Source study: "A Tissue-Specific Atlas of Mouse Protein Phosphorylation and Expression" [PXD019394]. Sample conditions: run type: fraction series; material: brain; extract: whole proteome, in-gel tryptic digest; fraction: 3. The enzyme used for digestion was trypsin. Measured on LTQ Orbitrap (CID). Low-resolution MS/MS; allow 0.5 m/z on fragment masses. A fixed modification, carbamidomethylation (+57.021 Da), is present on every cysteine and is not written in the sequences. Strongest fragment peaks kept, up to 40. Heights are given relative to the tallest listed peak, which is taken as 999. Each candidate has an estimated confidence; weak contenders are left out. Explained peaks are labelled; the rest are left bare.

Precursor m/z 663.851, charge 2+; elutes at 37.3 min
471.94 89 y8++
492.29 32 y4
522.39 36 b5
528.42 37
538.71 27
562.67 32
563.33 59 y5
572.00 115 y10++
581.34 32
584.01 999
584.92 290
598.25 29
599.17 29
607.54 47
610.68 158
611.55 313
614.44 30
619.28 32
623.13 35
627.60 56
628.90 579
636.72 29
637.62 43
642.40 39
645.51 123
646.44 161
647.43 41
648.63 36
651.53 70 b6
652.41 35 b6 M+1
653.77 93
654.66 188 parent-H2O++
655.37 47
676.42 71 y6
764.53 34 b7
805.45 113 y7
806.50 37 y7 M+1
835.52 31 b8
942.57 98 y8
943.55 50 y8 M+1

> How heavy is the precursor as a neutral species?
The value is 1325.687 Da, the product of (m/z − 1.00728) and 2.

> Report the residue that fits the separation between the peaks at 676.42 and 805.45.
The gap is 129.03, which matches glutamate (E), residue mass 129.04.

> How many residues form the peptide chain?
The peptide has 12 residues.

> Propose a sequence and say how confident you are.
IASLHELASTER
Probability: 0.99
Competing matches: nothing close

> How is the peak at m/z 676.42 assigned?
m/z 676.42: y6, the last 6 residues (LASTER), charge 1+.